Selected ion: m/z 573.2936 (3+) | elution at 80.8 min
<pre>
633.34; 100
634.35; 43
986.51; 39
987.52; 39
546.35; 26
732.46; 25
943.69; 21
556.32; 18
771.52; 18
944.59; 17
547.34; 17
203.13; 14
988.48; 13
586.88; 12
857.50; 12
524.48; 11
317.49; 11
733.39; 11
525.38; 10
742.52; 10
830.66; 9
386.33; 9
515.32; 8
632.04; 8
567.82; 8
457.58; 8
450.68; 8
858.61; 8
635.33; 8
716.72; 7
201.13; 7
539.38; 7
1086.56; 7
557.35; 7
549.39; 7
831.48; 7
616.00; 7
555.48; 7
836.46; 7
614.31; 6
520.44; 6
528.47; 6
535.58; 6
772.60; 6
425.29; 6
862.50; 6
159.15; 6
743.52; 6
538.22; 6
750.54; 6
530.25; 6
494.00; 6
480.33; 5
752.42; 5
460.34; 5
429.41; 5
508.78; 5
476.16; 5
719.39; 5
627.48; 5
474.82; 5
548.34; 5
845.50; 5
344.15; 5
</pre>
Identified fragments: 159.15 = imm(W) | 317.49 = y5++ | 494.00 = b8++ | 539.38 = b5-NH3+ | 546.35 = y4+ | 556.32 = b5+ | 557.35 = b5+ 13C | 586.88 = b10++ | 633.34 = y5+ | 634.35 = y5+ 13C | 732.46 = y6+ | 733.39 = y6+ 13C | 742.52 = b6+ | 743.52 = b6+ 13C | 857.50 = b7+ | 858.61 = b7+ 13C | 986.51 = b8+
ID: KTNLVWDEVSGQWR - very strong, 99%
Modifications: none | Chemical formula: C77H116N22O23 | Matched intensity: 46% | Bonds covered: 6 of 13 | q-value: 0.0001 | Species: Homo sapiens | Measured neutral mass: 1716.859 Da | Residues the ladder does not order: K1-V5, G11-R14

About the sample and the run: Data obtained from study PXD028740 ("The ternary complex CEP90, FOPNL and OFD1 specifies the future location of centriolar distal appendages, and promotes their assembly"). The material is from Homo sapiens. Protease: trypsin. Instrument: Orbitrap Fusion, CID. The fragment scans are low resolution (about ±0.5 m/z).